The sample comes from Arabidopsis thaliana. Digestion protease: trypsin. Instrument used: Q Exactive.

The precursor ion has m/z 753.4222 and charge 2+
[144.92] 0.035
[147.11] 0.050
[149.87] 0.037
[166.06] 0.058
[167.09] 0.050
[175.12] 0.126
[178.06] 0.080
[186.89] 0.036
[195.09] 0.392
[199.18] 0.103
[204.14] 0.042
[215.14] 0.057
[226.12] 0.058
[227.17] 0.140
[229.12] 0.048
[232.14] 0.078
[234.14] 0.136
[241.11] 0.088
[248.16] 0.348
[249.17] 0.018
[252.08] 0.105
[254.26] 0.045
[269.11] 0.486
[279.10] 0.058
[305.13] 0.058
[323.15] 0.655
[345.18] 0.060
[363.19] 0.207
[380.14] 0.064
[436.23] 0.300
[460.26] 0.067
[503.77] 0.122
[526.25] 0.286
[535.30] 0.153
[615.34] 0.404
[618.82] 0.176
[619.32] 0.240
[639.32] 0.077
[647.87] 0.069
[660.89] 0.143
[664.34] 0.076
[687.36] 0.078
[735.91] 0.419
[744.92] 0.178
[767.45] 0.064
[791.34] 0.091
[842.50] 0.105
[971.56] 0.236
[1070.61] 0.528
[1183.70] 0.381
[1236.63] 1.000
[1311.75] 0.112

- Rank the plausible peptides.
  GHQIVEVKPQGVSK [secure, 98%]

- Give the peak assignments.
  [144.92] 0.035 ?
[147.11] 0.050 y1
[149.87] 0.037 ?
[166.06] 0.058 ?
[167.09] 0.050 a2
[175.12] 0.126 ?
[178.06] 0.080 ?
[186.89] 0.036 ?
[195.09] 0.392 b2
[199.18] 0.103 ?
[204.14] 0.042 ?
[215.14] 0.057 ?
[226.12] 0.058 internal PQ
[227.17] 0.140 ?
[229.12] 0.048 internal VE
[232.14] 0.078 ?
[234.14] 0.136 y2
[241.11] 0.088 ?
[248.16] 0.348 ?
[249.17] 0.018 ?
[252.08] 0.105 ?
[254.26] 0.045 ?
[269.11] 0.486 ?
[279.10] 0.058 ?
[305.13] 0.058 b3-H2O
[323.15] 0.655 b3
[345.18] 0.060 ?
[363.19] 0.207 ?
[380.14] 0.064 ?
[436.23] 0.300 b4
[460.26] 0.067 ?
[503.77] 0.122 ?
[526.25] 0.286 ?
[535.30] 0.153 b5
[615.34] 0.404 y6
[618.82] 0.176 ?
[619.32] 0.240 ?
[639.32] 0.077 ?
[647.87] 0.069 y12-NH3(2+)
[660.89] 0.143 ?
[664.34] 0.076 b6
[687.36] 0.078 ?
[735.91] 0.419 ?
[744.92] 0.178 ?
[767.45] 0.064 ?
[791.34] 0.091 ?
[842.50] 0.105 y8
[971.56] 0.236 y9
[1070.61] 0.528 y10
[1183.70] 0.381 y11
[1236.63] 1.000 ?
[1311.75] 0.112 y12

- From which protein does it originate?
  Probable alpha,alpha-trehalose-phosphate synthase [UDP-forming] 10 (TPS10, O80738), residues 745 to 758; number of other genes with the same peptide: 3.

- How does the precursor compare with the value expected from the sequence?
  The theoretical value, m/z 753.4254, yields a relative error of -4.2 ppm.

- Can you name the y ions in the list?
  y1, y2, y6, y8, y9, y10, y11 and y12.